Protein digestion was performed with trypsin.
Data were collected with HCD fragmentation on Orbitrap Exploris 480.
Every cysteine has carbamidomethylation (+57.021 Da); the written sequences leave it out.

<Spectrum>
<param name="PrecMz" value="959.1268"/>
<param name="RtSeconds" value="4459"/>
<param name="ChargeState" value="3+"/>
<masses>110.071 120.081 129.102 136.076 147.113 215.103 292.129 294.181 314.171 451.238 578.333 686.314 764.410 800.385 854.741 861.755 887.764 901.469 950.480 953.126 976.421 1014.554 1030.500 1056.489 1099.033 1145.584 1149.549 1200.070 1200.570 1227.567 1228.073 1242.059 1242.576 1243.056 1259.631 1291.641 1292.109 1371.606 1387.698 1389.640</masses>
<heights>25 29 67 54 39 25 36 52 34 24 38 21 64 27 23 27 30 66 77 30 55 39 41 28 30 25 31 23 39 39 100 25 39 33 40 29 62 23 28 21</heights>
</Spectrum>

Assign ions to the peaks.
- y1, 147.113
- y2, 294.181
- y5, 578.333
- y6, 764.410
- y7, 901.469
- y7++, 451.238
- y8, 1014.554
- y9, 1145.584
- y10, 1259.631
- y11, 1387.698
- y17++, 950.480
- y18++, 1030.500
- y19++, 1099.033
- y20++, 1149.549
- y21++, 1200.070
- y22+++, 854.741
- y23+++, 887.764
- b2, 215.103
- b3, 314.171
- b8, 976.421
- b19++, 1056.489
- b22++, 1242.059
- y1-H2O, 129.102
- b13-H2O, 1371.606
- p-H2O+++, 953.126
- H immonium, 110.071
- F immonium, 120.081
- Y immonium, 136.076
- y21++ 13C, 1200.570

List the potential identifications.
VDVYTTHCPAGTSVQNMLHWGQVFK, 99%